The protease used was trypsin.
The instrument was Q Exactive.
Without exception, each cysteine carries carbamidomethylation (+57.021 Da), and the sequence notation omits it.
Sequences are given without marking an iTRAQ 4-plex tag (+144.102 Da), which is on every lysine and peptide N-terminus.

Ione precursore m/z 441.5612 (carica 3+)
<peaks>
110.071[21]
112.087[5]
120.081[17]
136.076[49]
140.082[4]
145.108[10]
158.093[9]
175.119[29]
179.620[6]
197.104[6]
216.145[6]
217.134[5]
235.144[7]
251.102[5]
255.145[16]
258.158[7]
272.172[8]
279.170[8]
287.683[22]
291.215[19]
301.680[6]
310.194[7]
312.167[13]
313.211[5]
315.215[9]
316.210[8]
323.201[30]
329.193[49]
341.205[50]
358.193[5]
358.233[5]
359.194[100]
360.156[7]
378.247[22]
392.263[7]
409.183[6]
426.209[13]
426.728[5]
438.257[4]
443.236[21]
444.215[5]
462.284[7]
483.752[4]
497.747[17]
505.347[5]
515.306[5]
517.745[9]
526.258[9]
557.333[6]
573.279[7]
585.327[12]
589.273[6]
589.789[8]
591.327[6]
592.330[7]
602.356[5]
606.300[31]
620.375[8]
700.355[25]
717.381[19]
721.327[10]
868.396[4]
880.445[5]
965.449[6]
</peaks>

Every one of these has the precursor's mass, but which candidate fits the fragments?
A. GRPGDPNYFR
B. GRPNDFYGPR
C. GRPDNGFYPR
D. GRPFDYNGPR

Answer: D (GRPFDYNGPR).

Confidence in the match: confident
Assignments: 175.119 is y1, 272.172 is y2, 329.193 is y3, 443.236 is y4, 606.300 is y5, 721.327 is y6, 868.396 is y7, 965.449 is y8, 358.233 is b2, 179.620 is b2(2+), 602.356 is b4, 301.680 is b4(2+), 717.381 is b5, 359.194 is b5(2+), 880.445 is b6, 497.747 is b7(2+), 526.258 is b8(2+), 158.093 is y1-NH3, 255.145 is y2-NH3, 312.167 is y3-NH3, 426.209 is y4-NH3, 589.273 is y5-NH3, 341.205 is b2-NH3, 438.257 is b3-NH3, 585.327 is b4-NH3, 700.355 is b5-NH3, 517.745 is b8-NH3(2+), 360.156 is internal PFD, 112.087 is immonium R-NH3, 120.081 is immonium F, 136.076 is immonium Y, 145.108 is cleaved tag